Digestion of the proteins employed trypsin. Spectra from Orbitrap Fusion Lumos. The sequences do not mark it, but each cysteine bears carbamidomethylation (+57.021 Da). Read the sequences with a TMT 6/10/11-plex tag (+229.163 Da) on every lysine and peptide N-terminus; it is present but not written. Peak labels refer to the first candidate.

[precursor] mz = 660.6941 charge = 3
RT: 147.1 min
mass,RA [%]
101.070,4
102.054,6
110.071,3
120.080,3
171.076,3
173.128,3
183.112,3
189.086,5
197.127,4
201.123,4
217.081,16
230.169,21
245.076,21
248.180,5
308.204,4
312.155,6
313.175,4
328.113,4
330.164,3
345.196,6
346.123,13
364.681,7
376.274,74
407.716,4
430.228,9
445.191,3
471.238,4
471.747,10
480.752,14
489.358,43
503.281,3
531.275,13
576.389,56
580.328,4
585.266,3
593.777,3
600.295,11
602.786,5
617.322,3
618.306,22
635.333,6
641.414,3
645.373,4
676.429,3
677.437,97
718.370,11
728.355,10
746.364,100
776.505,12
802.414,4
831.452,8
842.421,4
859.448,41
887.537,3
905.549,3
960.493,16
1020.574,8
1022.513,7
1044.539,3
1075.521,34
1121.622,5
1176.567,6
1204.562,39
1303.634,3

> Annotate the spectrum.
376.274 -> y1 +K | 489.358 -> y2 +L | 576.389 -> y3 +S | 677.437 -> y4 +T | 776.505 -> y5 +V | 905.549 -> y6 +E | 1020.574 -> y7 +D | 1121.622 -> y8 +T | 345.196 -> b1 +D | 531.275 -> b2 +W | 618.306 -> b3 +S | 746.364 -> b4 +Q | 859.448 -> b5 +I | 960.493 -> b6 +T | 1075.521 -> b7 +D | 1204.562 -> b8 +E | 1303.634 -> b9 +V | 887.537 -> y6-H2O | 600.295 -> b3-H2O | 728.355 -> b4-H2O | 842.421 -> b5-NH3 | 503.281 -> a2 | 718.370 -> a4 | 831.452 -> a5 | 1176.567 -> a8 | 171.076 -> TS-H2O internal | 173.128 -> VT-CO internal | 183.112 -> VT-H2O internal | 189.086 -> TS internal | 201.123 -> VT internal | 217.081 -> TD internal | 245.076 -> DE internal | 312.155 -> ITD-H2O internal | 328.113 -> TDE-H2O internal | 330.164 -> ITD internal | 346.123 -> TDE internal | 430.228 -> SQIT internal | 445.191 -> TDEV internal | 101.070 -> imm Q | 102.054 -> imm E | 230.169 -> cleaved tag

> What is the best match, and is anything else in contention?
DWSQITDEVTSLK (99%)